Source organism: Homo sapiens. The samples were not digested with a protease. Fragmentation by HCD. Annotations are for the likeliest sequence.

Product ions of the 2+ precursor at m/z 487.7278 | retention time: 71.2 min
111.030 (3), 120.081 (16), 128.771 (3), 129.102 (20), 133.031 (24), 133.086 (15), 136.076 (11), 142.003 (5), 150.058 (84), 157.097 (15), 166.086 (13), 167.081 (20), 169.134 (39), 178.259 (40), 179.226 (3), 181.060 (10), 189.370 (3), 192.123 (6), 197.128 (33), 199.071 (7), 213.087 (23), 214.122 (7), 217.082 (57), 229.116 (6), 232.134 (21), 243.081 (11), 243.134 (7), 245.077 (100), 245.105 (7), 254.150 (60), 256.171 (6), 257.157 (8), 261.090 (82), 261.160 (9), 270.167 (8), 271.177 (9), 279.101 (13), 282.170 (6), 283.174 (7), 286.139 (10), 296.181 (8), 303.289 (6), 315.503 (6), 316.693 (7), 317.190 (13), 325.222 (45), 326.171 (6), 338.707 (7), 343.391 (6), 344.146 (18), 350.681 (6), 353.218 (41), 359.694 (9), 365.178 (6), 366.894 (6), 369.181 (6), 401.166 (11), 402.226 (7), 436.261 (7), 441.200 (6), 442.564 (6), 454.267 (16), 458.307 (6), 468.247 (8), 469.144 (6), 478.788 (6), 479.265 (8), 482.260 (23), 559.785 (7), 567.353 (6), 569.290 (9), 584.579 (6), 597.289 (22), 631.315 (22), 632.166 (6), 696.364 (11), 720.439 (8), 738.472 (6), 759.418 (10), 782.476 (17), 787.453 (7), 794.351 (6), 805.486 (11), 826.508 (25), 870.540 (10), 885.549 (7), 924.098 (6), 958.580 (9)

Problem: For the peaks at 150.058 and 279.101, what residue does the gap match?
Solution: The gap equals 129.043 and corresponds to glutamate (E), which has a residue mass of 129.043.

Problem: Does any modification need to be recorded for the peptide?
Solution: None.

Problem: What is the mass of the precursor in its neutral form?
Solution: With 1.00728 as the proton mass, (m/z − 1.00728) × 2 = 973.441 Da.

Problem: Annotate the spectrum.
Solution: b2 at 245.077, y1 at 150.058, y2-H2O at 261.090, PVG internal at 254.150, a2 at 217.082, VPVG internal at 353.218, PVGVE internal at 482.260, b6 at 597.289, y6 at 631.315, b3 at 344.146, y2 at 279.101, b7 at 696.364, GVE internal at 286.139, a6 at 569.290, b4 at 441.200, EVP internal at 326.171

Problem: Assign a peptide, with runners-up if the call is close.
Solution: DEVPVGVEM
Confidence: 99%
Other contenders: -

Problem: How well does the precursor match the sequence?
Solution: The calculated m/z comes out at 487.7286, for an error of -1.6 ppm.

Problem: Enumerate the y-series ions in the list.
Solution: y1, y2 and y6.

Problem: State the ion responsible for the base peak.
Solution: It is b2 at m/z 245.077: the first 2 residues (DE), charge 1+.

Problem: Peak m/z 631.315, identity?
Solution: m/z 631.315 is identified as y6, representing the last 6 residues (PVGVEM), charge 1+.